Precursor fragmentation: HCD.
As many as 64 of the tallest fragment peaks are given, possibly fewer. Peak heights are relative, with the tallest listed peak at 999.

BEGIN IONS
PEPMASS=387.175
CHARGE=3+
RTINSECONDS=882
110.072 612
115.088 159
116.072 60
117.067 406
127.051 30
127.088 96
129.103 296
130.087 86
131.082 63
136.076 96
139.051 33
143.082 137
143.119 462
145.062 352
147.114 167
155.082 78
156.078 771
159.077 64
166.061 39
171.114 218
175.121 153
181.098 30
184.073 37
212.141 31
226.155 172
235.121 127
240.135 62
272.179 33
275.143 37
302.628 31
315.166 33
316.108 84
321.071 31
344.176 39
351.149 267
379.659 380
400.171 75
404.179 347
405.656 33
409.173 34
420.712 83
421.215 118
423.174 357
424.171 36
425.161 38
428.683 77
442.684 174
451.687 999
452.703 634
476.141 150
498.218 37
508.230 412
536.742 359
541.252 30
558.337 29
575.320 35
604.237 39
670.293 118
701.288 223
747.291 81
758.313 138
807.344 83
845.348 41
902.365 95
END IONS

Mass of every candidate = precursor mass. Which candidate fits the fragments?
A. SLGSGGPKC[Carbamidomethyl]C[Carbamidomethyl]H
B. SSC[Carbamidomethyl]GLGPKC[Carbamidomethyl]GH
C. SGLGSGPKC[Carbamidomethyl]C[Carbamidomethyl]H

C, peptide SGLGSGPKC[Carbamidomethyl]C[Carbamidomethyl]H. b and y ions that find a matching peak: 11 for A, 2 for B and 16 for C.

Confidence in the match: 99%
Annotated peaks: y8++ = 451.687, y1 = 156.078, imm. H = 110.072, internal-GL-CO = 143.119, y9++ = 508.230, a2 = 117.067, y6++ = 379.659, y10++ = 536.742, y7++ = 423.174, b2 = 145.062, y5++ = 351.149, y5 = 701.288, internal-GL = 171.114, y8-H2O++ = 442.684, internal-PK = 226.155, y3 = 476.141, y6 = 758.313, internal-GP-CO = 127.088, y8 = 902.365, y2 = 316.108, internal-GP = 155.082, b3-H2O = 240.135, y7 = 845.348, y4 = 604.237, b4 = 315.166, internal-C[Carbamidomethyl]C[Carbamidomethyl] = 321.071, b2-H2O = 127.051